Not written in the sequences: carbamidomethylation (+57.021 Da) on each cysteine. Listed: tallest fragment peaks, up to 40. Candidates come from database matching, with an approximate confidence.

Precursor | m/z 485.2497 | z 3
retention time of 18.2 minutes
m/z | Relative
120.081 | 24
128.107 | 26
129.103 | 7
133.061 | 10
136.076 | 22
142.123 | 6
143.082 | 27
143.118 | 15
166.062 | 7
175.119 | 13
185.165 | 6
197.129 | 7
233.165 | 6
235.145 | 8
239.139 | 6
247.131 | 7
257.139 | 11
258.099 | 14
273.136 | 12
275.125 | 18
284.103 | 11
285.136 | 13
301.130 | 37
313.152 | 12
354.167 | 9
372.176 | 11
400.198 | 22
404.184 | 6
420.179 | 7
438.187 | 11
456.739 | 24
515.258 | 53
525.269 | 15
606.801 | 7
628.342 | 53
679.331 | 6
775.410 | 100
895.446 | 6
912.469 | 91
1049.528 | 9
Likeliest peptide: AAVYHHFISD[Dehydrated]GVR
Confidence: 0.60
Other contenders: AAVYHHFIS[Dehydrated]DGVR [0.25]; something unlisted [0.15]
From protein: Complement C3 (C3, P01024)
Neutral mass: 1452.727 Da
Marked peaks (best match):
| m/z | ion |
|---|---|
| 120.081 | imm. F |
| 136.076 | imm. Y |
| 143.082 | b2 |
| 175.119 | y1 |
| 247.131 | internal HH-CO |
| 257.139 | internal HF-CO |
| 273.136 | internal YH-CO |
| 275.125 | internal HH |
| 285.136 | internal HF |
| 301.130 | internal YH |
| 400.198 | internal VYH |
| 438.187 | internal YHH |
| 456.739 | y8^2 |
| 515.258 | y5 |
| 525.269 | y9^2 |
| 606.801 | y10^2 |
| 628.342 | y6 |
| 679.331 | b6 |
| 775.410 | y7 |
| 895.446 | y8-NH3 |
| 912.469 | y8 |
| 1049.528 | y9 |

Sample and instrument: The sample material stems from Homo sapiens. Experimental condition: material: serum; clinical group: HLA-conferred type 1 diabetes risk. The proteins were cleaved with trypsin. For these measurements the instrument was Q Exactive HF and fragmentation was done by HCD.